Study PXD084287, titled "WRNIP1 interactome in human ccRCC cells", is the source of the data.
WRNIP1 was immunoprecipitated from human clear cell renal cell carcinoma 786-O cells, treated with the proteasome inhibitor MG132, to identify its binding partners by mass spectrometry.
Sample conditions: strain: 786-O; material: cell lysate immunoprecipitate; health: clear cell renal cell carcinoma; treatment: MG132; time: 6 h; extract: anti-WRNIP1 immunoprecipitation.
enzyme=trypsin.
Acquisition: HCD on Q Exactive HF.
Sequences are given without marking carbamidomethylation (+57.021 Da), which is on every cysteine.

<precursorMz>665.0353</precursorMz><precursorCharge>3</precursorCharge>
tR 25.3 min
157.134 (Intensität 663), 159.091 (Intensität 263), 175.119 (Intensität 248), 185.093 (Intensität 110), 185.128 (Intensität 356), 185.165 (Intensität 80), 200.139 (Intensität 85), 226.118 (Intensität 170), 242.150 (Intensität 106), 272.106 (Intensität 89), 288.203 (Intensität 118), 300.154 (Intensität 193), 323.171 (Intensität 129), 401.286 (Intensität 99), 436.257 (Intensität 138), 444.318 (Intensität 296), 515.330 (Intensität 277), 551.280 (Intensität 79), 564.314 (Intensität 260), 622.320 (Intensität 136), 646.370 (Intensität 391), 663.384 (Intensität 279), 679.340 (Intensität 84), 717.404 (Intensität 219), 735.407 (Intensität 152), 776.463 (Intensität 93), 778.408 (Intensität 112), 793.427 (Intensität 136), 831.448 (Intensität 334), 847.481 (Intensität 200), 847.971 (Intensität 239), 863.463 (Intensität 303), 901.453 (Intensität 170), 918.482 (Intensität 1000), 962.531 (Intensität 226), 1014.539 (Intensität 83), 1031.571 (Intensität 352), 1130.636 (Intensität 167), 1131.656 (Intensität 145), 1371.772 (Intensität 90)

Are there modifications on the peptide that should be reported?
Modifications to report: none.

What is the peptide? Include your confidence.
ALDPPQLQVISNAMNLLR - 99%

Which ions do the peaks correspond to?
157.134 -> a2; 175.119 -> y1; 185.128 -> b2; 226.118 -> int. PQ; 242.150 -> int. QL; 288.203 -> y2; 300.154 -> b3; 323.171 -> int. PPQ; 401.286 -> y3; 436.257 -> int. PPQL; 515.330 -> y4; 564.314 -> int. PPQLQ; 622.320 -> b6; 646.370 -> y5; 663.384 -> int. PPQLQV; 717.404 -> y6; 735.407 -> b7; 831.448 -> y7; 847.481 -> y15 2+; 863.463 -> b8; 901.453 -> y8-NH3; 918.482 -> y8; 962.531 -> b9; 1014.539 -> y9-NH3; 1031.571 -> y9; 1130.636 -> y10; 1371.772 -> y12

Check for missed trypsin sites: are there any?
Missed sites: 0.